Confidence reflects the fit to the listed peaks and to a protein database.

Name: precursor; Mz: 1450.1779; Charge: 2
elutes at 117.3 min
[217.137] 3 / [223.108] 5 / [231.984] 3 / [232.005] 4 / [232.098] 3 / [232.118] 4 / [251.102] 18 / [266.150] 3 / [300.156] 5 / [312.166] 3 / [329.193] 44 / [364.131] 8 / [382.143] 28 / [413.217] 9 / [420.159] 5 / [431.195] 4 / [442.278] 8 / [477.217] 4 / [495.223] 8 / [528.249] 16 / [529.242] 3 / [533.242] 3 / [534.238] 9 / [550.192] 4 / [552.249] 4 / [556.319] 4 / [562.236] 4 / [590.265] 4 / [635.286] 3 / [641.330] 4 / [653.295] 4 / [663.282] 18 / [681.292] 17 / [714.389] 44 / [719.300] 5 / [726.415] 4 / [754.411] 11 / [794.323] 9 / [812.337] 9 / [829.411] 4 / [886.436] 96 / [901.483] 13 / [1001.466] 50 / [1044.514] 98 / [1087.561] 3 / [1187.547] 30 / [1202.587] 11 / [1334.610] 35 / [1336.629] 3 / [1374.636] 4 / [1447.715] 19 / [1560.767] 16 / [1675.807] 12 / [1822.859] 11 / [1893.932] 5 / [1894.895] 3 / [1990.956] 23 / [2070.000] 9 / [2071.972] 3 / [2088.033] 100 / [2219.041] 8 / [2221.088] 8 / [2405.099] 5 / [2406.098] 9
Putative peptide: SYMLGEMPPAFDLLFWN(deam)GDGTNLPGR
Probability: 99%
Mods: deamidation on N17
Formula: C132H191N31O39S2
Calculated monoisotopic mass: 2898.3357 Da
Share of listed intensity explained: 88%
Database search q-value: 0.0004
Organism: Paracoccus denitrificans
Precursor neutral mass: 2898.341 Da
Annotation:
[217.137] 3 <none> / [223.108] 5 <a2> / [231.984] 3 <none> / [232.005] 4 <none> / [232.098] 3 <none> / [232.118] 4 <none> / [251.102] 18 <b2> / [266.150] 3 <PPA internal> / [300.156] 5 <LGE internal> / [312.166] 3 <y3-NH3> / [329.193] 44 <y3> / [364.131] 8 <b3-H2O> / [382.143] 28 <b3> / [413.217] 9 <PPAF internal> / [420.159] 5 <none> / [431.195] 4 <MLGE internal> / [442.278] 8 <y4> / [477.217] 4 <b4-H2O> / [495.223] 8 <b4> / [528.249] 16 <PPAFD internal> / [529.242] 3 <none> / [533.242] 3 <none> / [534.238] 9 <b5-H2O> / [550.192] 4 <none> / [552.249] 4 <b5> / [556.319] 4 <y5> / [562.236] 4 <none> / [590.265] 4 <none> / [635.286] 3 <none> / [641.330] 4 <PPAFDL internal> / [653.295] 4 <a6> / [663.282] 18 <b6-H2O> / [681.292] 17 <b6> / [714.389] 44 <y7> / [719.300] 5 <none> / [726.415] 4 <none> / [754.411] 11 <none> / [794.323] 9 <b7-H2O> / [812.337] 9 <b7> / [829.411] 4 <y8> / [886.436] 96 <y9> / [901.483] 13 <none> / [1001.466] 50 <y10> / [1044.514] 98 <y19++> / [1087.561] 3 <none> / [1187.547] 30 <y11> / [1202.587] 11 <none> / [1334.610] 35 <y12> / [1336.629] 3 <none> / [1374.636] 4 <none> / [1447.715] 19 <y13> / [1560.767] 16 <y14> / [1675.807] 12 <y15> / [1822.859] 11 <y16> / [1893.932] 5 <y17> / [1894.895] 3 <none> / [1990.956] 23 <y18> / [2070.000] 9 <y19-H2O> / [2071.972] 3 <none> / [2088.033] 100 <y19> / [2219.041] 8 <y20> / [2221.088] 8 <none> / [2405.099] 5 <y22> / [2406.098] 9 <y22 iso1>

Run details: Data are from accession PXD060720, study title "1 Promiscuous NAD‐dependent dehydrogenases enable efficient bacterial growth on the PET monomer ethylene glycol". The sample derives from Paracoccus denitrificans SD1. Sample details: material: cells. Proteolysis: trypsin. Spectra were recorded on Orbitrap Exploris 480 using HCD fragmentation.